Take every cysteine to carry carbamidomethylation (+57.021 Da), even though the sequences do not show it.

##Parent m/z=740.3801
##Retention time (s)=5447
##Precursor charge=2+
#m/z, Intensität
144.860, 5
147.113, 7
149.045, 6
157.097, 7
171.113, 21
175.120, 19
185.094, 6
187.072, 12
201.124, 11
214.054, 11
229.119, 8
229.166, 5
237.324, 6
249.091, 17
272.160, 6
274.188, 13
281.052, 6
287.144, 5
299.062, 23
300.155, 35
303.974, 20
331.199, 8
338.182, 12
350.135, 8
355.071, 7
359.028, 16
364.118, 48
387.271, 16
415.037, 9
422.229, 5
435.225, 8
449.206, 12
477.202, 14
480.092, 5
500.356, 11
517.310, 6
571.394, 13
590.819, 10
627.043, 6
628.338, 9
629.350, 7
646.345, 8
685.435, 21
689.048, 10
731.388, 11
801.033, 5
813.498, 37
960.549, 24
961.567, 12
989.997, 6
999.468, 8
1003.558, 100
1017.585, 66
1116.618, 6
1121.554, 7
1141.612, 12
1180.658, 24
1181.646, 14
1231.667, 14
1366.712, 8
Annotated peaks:
| m/z | ion |
|---|---|
| 175.12 | y1 |
| 185.09 | b2-CH4SO |
| 249.09 | b2 |
| 272.16 | int SAL |
| 364.12 | b3 |
| 449.21 | a4 |
| 477.20 | b4 |
| 517.31 | y5 |
| 628.34 | y6-H2O |
| 1003.56 | y9 |
| 1231.67 | y11 |
Top candidate: TM[Oxidation]DLPFLEASALR, very high, 99%
Modifications: oxidation on M2; Formula: C65H106N16O21S; Theoretical neutral mass: 1478.7439 Da; Mass error: +1.2 ppm; Explained intensity: 29%; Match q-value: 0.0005; From protein: 1-phosphatidylinositol 4,5-bisphosphate phosphodiesterase gamma-1 (PLCG1, P08487); Position in protein: 227-239; Species: Bos taurus; Neutral mass: 1478.746 Da; Residues whose order the peaks leave open: T1-M2, P5-E8, A9-L12
Looks chimeric with: LGEYGFQNALIVR (2+, m/z 740.40): b2 171.11, y2 274.19, b3 300.16, y3 387.27, y4 500.36, y5 571.39, y6 685.44, y7 813.50, y9 1017.59, y12 1366.71

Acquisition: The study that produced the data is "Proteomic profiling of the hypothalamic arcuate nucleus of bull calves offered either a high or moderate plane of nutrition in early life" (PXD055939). The biological source of the sample is Bos taurus. Experimental condition: material: hypothalamic arcuate nucleus. Proteolytic enzyme: trypsin. Fragmentation was carried out by HCD, with Q Exactive HF as the instrument.